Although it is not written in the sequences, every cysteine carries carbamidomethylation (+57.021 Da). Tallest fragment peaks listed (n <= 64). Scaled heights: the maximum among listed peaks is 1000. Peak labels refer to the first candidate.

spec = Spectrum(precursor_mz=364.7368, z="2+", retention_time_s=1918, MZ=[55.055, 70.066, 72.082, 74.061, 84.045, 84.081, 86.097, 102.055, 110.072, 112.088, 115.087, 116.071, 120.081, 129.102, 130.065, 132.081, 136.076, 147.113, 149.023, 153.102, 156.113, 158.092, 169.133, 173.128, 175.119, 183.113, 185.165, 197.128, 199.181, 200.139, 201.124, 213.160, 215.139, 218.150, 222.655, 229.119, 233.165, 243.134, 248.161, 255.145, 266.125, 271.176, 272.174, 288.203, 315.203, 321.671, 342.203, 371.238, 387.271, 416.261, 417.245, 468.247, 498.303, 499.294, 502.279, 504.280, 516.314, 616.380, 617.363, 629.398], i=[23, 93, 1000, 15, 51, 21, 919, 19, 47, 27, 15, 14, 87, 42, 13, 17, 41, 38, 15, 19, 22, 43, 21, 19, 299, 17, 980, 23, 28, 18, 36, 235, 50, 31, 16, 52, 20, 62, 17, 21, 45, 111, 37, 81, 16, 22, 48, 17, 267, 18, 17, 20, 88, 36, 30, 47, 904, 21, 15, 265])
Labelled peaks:
| m/z | ion |
|---|---|
| 72.082 | V immonium |
| 84.081 | K-NH3 immonium |
| 86.097 | L/I immonium |
| 129.102 | y1-H2O+ |
| 147.113 | y1+ |
| 185.165 | a2+ |
| 213.160 | b2+ |
| 499.294 | y6-NH3+ |
| 516.314 | y6+ |
Interpretation: LVAAVAGK
Probability correct: 35%
Precursor neutral mass: 727.459 Da

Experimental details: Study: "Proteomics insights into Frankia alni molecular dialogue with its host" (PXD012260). Taxon: Frankia alni ACN14a. Proteins were subjected to digestion with trypsin. The peptides were measured on Q Exactive.